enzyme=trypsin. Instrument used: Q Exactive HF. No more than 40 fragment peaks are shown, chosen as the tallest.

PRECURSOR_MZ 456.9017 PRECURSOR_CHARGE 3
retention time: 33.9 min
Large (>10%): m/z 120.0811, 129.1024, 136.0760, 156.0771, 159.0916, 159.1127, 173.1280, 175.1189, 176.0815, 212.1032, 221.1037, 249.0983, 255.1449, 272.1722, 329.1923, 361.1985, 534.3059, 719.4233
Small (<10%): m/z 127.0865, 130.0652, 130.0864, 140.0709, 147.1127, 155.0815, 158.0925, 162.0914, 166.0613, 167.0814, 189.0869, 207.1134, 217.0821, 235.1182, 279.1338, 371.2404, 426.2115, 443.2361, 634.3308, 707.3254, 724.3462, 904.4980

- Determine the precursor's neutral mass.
  1367.683 Da, from (m/z − 1.00728) × 3.

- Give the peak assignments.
  * 175.1189 = y1 +R
* 272.1722 = y2 +P
* 371.2404 = y3 +V
* 534.3059 = y4 +Y
* 719.4233 = y6 +GK
* 904.4980 = y8 +GQ
* 158.0925 = y1-NH3
* 255.1449 = y2-NH3
* 207.1134 = a2
* 120.0811 = imm. F
* 136.0760 = imm. Y

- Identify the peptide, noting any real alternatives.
  FSETGQGKYVPR
Match probability: 0.99

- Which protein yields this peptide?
  Cytoskeletal adapter protein sagA (ABL_00339, A0A100I2Z4, Aspergillus niger), residues 74 to 85; it is shared, with other genes numbering 5.

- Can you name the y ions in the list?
  y1, y2, y3, y4, y6 and y8.

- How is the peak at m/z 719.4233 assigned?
  The ion observed at m/z 719.4233 is y6. It represents the last 6 residues (GKYVPR), charge 1+.